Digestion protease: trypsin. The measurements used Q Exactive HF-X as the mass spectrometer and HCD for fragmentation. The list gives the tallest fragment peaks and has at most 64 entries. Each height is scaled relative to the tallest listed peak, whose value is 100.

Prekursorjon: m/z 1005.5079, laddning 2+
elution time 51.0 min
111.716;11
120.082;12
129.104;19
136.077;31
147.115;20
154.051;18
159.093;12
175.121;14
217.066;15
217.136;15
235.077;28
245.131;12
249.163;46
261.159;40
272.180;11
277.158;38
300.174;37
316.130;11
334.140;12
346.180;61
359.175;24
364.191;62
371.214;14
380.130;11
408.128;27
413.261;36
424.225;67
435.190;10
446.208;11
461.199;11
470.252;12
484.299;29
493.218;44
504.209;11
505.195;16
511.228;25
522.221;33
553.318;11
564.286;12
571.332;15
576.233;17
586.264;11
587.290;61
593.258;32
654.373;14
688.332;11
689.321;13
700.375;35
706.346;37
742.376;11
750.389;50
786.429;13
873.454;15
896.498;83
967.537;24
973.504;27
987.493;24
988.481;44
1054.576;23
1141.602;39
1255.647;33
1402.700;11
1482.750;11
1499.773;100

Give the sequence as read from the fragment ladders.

The precursor m/z of 1005.5079 at charge 2+ translates to a neutral mass of 2009.001 Da.

y ladder, starting at 19.018 for water plus a proton, read from the C-terminus:
y1 147.115: +128.097 = K
y2 261.159: +114.044 = N
y3 424.225: +163.066 = Y
y4 587.290: +163.065 = Y
y5 700.375: +113.085 = L/I
y7 896.498: +196.123 = possibly P + V (order not shown)
y8 967.537: +71.039 = A
y9 1054.576: +87.039 = S
y10 1141.602: +87.026 = S
y11 1255.647: +114.045 = N
y13 1499.773: +244.126 = possibly F + P, or L/I + M (order not shown)
Difference between MH+ and the last y ion: 510.24 = residues not identified by this step

The b series is read from the N-terminus and starts from a proton (1.007):
b2 277.158: +276.151 = possibly L/I + Y (order not shown)
b3 364.191: +87.033 = S
b4 511.228: +147.037 = M(+15.99)

Together the steps give (276.151 Da)SM[Oxidation](244.126 Da)NSSA(196.123 Da)LYYNK, with each open stretch written as its mass. L stands for leucine or isoleucine, which have the same mass.

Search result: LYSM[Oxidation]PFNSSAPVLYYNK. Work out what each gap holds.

276.151 = LY (calculated 276.147)
244.126 = PF (calculated 244.121)
196.123 = PV (calculated 196.121)
Whole peptide: calculated 2008.960 Da, measured 2009.001.

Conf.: 0.90
Explained peaks: [(120.082, "immonium F"), (129.104, "y1-H2O"), (136.077, "immonium Y"), (147.115, "y1"), (217.066, "int SM[Oxidation]-H2O"), (217.136, "int PF-CO"), (235.077, "int SM[Oxidation]"), (245.131, "int PF"), (249.163, "a2"), (261.159, "y2"), (277.158, "b2"), (346.180, "b3-H2O"), (359.175, "int PFN"), (364.191, "b3"), (424.225, "y3"), (446.208, "int PFNS"), (493.218, "b4-H2O"), (511.228, "b4"), (587.290, "y4"), (700.375, "y5"), (750.389, "y13++"), (896.498, "y7"), (967.537, "y8"), (973.504, "parent-CH4SO++"), (1054.576, "y9"), (1141.602, "y10"), (1255.647, "y11"), (1482.750, "y13-NH3"), (1499.773, "y13")]